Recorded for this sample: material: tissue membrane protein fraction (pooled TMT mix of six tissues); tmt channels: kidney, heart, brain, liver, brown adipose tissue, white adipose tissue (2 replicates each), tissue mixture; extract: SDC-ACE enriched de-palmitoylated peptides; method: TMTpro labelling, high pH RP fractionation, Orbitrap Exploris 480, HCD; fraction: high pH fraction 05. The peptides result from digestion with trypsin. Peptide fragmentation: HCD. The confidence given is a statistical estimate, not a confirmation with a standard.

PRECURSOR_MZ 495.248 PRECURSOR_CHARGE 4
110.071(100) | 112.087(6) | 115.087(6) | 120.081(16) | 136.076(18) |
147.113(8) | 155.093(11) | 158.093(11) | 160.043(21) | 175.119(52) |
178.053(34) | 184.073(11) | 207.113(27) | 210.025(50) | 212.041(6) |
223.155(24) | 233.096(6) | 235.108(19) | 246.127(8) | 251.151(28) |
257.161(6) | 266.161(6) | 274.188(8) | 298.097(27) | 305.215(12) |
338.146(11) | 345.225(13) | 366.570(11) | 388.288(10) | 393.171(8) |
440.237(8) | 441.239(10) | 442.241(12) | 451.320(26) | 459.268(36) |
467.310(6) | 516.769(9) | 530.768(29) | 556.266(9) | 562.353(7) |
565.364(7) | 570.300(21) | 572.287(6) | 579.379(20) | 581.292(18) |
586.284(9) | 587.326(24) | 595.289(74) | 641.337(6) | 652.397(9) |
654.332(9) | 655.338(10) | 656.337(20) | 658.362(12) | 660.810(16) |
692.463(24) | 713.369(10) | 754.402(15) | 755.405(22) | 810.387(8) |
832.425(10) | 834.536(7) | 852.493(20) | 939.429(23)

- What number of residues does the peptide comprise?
  The peptide has 17 residues.

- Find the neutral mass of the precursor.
  First m/z − 1.00728, then × 4: 1976.963 Da.

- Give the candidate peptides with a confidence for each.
  1. HLTSRHQEAEMAQNAVR [0.99]

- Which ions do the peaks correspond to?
  110.071 immonium H; 112.087 immonium R-NH3; 158.093 y1-NH3+; 175.119 y1+; 223.155 a2+; 251.151 b2+; 257.161 y2-NH3+; 274.188 y2+; 345.225 y3+; 442.241 y4-NH3+; 459.268 y4+; 530.768 b9++; 570.300 y5-NH3+; 586.284 b10-H2O++; 587.326 y5+; 595.289 b10++; 641.337 y6-NH3+; 658.362 y6+; 660.810 b11++

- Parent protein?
  Catenin beta-1 (Ctnnb1, Q02248, Mus musculus), residues 470 to 486.

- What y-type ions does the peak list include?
  y1, y2, y3, y4, y5 and y6.

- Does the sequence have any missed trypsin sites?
  1 missed: after R5.